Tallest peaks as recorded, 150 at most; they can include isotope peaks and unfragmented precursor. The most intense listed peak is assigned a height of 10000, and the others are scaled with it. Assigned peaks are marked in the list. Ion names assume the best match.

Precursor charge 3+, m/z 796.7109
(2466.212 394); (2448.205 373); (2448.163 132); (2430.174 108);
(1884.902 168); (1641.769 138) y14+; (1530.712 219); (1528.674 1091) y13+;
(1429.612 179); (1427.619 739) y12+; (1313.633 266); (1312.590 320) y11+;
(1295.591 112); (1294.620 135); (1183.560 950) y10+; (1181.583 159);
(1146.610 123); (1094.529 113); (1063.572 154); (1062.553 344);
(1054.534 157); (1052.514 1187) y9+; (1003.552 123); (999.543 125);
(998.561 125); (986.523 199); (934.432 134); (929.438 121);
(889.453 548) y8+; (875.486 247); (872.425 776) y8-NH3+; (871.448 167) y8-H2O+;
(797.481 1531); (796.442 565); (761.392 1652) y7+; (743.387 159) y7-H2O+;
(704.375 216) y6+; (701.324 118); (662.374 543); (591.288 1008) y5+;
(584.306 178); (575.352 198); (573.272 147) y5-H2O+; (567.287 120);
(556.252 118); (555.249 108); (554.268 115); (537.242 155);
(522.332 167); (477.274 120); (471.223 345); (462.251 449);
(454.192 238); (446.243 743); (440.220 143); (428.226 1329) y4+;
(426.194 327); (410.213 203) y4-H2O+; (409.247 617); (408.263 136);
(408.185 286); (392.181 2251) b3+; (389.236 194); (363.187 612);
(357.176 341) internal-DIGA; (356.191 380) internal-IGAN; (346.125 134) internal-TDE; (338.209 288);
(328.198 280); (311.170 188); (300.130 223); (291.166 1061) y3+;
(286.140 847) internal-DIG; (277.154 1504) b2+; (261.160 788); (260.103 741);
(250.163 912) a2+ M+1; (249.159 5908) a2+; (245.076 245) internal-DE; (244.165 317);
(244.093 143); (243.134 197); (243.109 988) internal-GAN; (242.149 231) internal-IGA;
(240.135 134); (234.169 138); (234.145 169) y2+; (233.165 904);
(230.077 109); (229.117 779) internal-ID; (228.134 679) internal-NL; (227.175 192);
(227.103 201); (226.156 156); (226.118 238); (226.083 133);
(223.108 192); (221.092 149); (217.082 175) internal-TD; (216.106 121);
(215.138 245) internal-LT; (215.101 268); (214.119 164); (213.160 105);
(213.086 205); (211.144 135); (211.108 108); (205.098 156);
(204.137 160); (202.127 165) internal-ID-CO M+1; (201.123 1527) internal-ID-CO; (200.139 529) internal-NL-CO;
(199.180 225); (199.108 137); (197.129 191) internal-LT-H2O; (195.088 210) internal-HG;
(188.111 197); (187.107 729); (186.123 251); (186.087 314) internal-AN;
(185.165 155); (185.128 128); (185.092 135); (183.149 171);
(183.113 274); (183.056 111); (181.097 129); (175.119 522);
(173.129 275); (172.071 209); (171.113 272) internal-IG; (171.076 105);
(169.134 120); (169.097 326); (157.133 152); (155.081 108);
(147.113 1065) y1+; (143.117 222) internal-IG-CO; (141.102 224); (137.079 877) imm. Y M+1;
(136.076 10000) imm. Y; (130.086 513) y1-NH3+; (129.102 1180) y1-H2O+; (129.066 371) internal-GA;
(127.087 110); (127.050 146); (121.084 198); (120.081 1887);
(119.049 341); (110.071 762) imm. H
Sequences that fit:
- YIDIGANLTDEMYQGLYHGSK | low
- YIDIGANLTDEMYQGIYHGSK | low
Neutral mass: 2387.111 Da

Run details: Organisms in this study: Spodoptera frugiperda and Trichoplusia ni. Sample details: strain: Sf21; material: cells; extract: tryptic peptides, high pH reversed-phase prefractionated; method: MaxQuant Andromeda peak list, HCD FTMS. Proteins were subjected to digestion with trypsin. These are deconvoluted peaks, so an ion of higher charge, the precursor included, can appear at its 1+ m/z.